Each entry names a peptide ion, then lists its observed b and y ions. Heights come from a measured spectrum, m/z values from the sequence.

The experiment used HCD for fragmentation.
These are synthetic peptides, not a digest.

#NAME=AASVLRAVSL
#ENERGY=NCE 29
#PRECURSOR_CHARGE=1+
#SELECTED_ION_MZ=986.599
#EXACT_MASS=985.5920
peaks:
219.134 (int. 4) y2
230.114 (int. 11) b3
329.182 (int. 36) b4
442.266 (int. 22) b5
545.341 (int. 14) y5
598.367 (int. 100) b6
658.425 (int. 10) y6
669.404 (int. 27) b7
757.493 (int. 6) y7
768.473 (int. 28) b8
844.525 (int. 8) y8
855.505 (int. 40) b9

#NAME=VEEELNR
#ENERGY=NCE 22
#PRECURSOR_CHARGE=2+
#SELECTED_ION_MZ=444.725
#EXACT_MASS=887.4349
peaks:
175.119 (int. 2) y1
229.118 (int. 52) b2
289.162 (int. 7) y2
330.669 (int. 2) y5(2+)
358.161 (int. 5) b3
395.190 (int. 4) y6(2+)
402.246 (int. 9) y3
487.203 (int. 2) b4
531.289 (int. 15) y4
600.288 (int. 1) b5
660.331 (int. 100) y5
789.374 (int. 30) y6

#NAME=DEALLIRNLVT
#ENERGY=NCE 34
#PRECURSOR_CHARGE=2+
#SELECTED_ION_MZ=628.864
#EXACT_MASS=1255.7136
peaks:
120.066 (int. 16) y1
219.134 (int. 15) y2
245.077 (int. 96) b2
316.114 (int. 100) b3
406.237 (int. 4) b7(2+)
429.198 (int. 30) b4
463.259 (int. 8) b8(2+)
519.801 (int. 10) b9(2+)
542.282 (int. 10) b5
569.335 (int. 1) b10(2+)
602.362 (int. 18) y5
655.366 (int. 1) b6
715.446 (int. 34) y6
811.467 (int. 8) b7
828.530 (int. 41) y7
925.510 (int. 33) b8
941.614 (int. 18) y8
1012.651 (int. 14) y9
1038.594 (int. 34) b9
1137.663 (int. 6) b10

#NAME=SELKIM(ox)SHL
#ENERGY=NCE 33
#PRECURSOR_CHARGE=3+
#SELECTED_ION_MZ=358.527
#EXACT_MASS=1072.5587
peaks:
132.102 (int. 29) y1
217.082 (int. 48) b2
269.161 (int. 100) y2
308.660 (int. 2) y5(2+)
356.193 (int. 85) y3
372.707 (int. 56) y6(2+)
403.210 (int. 4) b7(2+)
429.249 (int. 12) y7(2+)
503.228 (int. 61) y4
616.312 (int. 100) y5
744.407 (int. 26) y6

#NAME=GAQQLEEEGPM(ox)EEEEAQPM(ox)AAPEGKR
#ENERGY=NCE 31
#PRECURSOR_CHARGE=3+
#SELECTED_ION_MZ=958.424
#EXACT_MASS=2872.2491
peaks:
129.066 (int. 27) b2
175.119 (int. 23) y1
257.124 (int. 72) b3
303.214 (int. 3) y2
360.235 (int. 24) y3
385.183 (int. 29) b4
438.224 (int. 3) y8(2+)
486.750 (int. 69) y9(2+)
489.278 (int. 4) y4
498.267 (int. 24) b5
586.331 (int. 100) y5
627.310 (int. 7) b6
657.368 (int. 32) y6
728.405 (int. 20) y7
756.352 (int. 7) b7
875.440 (int. 8) y8
885.395 (int. 6) b8
942.416 (int. 4) b9
966.427 (int. 11) y17(2+)
972.493 (int. 100) y9
994.938 (int. 19) y18(2+)
1059.459 (int. 8) y19(2+)
1100.552 (int. 15) y10
1123.981 (int. 5) y20(2+)
1171.589 (int. 12) y11
1188.502 (int. 12) y21(2+)
1245.044 (int. 5) y22(2+)
1300.631 (int. 7) y12
1429.674 (int. 5) y13

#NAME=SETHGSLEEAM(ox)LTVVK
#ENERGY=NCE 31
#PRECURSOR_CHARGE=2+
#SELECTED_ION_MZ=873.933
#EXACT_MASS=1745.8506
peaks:
147.113 (int. 55) y1
217.082 (int. 30) b2
246.181 (int. 76) y2
345.250 (int. 29) y3
446.297 (int. 38) y4
455.188 (int. 63) b4
512.210 (int. 53) b5
521.228 (int. 53) b10(2+)
594.745 (int. 53) b11(2+)
599.242 (int. 46) b6
651.288 (int. 28) b12(2+)
712.326 (int. 25) b7
715.371 (int. 81) y13(2+)
765.895 (int. 32) y14(2+)
841.369 (int. 32) b8
970.411 (int. 32) b9
1041.448 (int. 54) b10
1188.484 (int. 47) b11
1235.655 (int. 38) y11
1292.677 (int. 100) y12